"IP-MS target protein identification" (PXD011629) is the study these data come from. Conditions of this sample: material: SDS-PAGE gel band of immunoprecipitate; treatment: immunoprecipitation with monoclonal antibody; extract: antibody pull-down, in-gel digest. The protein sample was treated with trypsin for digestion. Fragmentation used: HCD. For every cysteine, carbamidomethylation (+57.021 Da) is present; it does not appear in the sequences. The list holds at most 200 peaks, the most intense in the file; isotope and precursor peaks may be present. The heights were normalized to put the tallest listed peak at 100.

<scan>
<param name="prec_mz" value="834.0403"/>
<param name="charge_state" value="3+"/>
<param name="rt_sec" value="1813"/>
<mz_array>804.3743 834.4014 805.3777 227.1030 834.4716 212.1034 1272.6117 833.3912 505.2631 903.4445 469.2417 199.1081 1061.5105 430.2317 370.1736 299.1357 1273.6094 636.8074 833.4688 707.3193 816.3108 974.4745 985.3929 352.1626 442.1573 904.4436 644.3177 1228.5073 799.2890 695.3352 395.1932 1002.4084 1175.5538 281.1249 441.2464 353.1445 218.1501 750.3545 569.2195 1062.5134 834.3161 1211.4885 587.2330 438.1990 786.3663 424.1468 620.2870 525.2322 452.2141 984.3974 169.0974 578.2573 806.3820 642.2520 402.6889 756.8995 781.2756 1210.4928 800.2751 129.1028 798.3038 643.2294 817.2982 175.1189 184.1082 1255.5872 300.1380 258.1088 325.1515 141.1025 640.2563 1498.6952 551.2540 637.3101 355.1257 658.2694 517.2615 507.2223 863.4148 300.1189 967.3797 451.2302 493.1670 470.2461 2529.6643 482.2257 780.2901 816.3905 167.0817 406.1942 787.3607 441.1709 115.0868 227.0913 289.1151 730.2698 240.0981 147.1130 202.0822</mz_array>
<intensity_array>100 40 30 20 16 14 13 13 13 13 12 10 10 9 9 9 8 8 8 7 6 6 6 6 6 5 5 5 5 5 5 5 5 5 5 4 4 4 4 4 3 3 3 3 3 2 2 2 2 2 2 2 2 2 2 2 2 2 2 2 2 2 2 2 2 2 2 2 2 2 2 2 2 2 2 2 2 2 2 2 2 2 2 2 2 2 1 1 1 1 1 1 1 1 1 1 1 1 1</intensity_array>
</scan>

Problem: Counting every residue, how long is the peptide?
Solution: 25 residues long.

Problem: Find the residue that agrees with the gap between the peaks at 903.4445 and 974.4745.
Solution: The step is 71.0300; alanine (A) has residue mass 71.0371 and matches it.

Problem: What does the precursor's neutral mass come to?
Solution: Evaluating 3 × (m/z − 1.00728) gives 2499.099 Da.

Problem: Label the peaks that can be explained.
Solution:
mz,ion
129.1028,y1-H2O
141.1025,PA-CO internal
147.1130,y1
169.0974,PA internal
184.1082,PN-CO internal
199.1081,PE-CO internal
202.0822,NS internal
212.1034,PN internal
218.1501,y2
227.1030,PE internal
240.0981,b2-H2O
258.1088,b2
281.1249,PNS-H2O internal
289.1151,NSS internal
299.1357,PNS internal
300.1189,PSD internal
300.1380,PNS internal isotope
355.1257,b3-NH3
370.1736,PNSA internal
395.1932,PAPE internal
402.6889,y8++
430.2317,y4-H2O
438.1990,PEPN internal
441.1709,b4-H2O
442.1573,b4-NH3
469.2417,PNSAV internal
470.2461,PNSAV internal isotope
505.2631,y5
525.2322,PEPNS internal
587.2330,PSDGTE internal
620.2870,y6
636.8074,y13++
637.3101,y13++ isotope
642.2520,b6-H2O
643.2294,b6-NH3
707.3193,y7
730.2698,b7-NH3
786.3663,y8-H2O
804.3743,y8
805.3777,y8 isotope
806.3820,y8 2nd isotope
816.3108,b8-H2O
817.2982,b8-NH3
903.4445,y9
904.4436,y9 isotope
974.4745,y10
984.3974,b10-H2O
985.3929,b10-NH3
1002.4084,b10
1061.5105,y11
1062.5134,y11 isotope
1175.5538,y12
1210.4928,b12-H2O
1211.4885,b12-NH3
1228.5073,b12
1255.5872,y13-NH3
1272.6117,y13
1273.6094,y13 isotope
1498.6952,y15

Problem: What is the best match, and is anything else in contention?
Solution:
1. QENSSNSSPAPEPNSAVPSDGTEAK (99%)